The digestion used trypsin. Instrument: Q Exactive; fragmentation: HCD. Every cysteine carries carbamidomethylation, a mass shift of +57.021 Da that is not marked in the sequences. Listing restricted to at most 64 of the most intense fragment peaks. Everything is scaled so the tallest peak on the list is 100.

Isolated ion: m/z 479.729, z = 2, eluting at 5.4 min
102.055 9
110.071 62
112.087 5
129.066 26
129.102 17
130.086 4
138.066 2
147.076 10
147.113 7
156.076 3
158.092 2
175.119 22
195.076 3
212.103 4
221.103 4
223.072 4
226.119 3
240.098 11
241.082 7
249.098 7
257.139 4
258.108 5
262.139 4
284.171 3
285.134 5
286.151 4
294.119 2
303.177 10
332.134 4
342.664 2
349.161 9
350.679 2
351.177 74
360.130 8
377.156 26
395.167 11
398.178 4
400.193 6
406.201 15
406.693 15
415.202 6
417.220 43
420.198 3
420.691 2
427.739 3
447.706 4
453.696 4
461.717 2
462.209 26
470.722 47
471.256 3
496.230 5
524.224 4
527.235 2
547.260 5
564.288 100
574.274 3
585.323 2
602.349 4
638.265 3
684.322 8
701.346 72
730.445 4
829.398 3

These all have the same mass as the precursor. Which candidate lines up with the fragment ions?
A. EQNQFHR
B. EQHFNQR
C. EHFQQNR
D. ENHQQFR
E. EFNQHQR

B: EQHFNQR. Totals of matched b and y ions: 6 for A, 10 for B, 4 for C, 3 for D and 4 for E.

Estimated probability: 0.99
Fragment assignments:
* 564.288 = y4
* 351.177 = y5^2+
* 701.346 = y5
* 110.071 = imm(H)
* 470.722 = p-18^2+
* 417.220 = y3
* 377.156 = b3-18
* 175.119 = y1
* 406.693 = y6-17^2+
* 395.167 = b3
* 240.098 = b2-18
* 303.177 = y2
* 102.055 = a1
* 684.322 = y5-17
* 241.082 = b2-17
* 415.202 = y6^2+
* 400.193 = y3-17
* 547.260 = y4-17
* 258.108 = b2
* 285.134 = HF internal
* 112.087 = imm(R-17)
* 524.224 = b4-18
* 286.151 = y2-17
* 257.139 = HF-28 internal
* 638.265 = b5-18
* 829.398 = y6
* 342.664 = y5-17^2+
* 158.092 = y1-17
* 527.235 = QHFN internal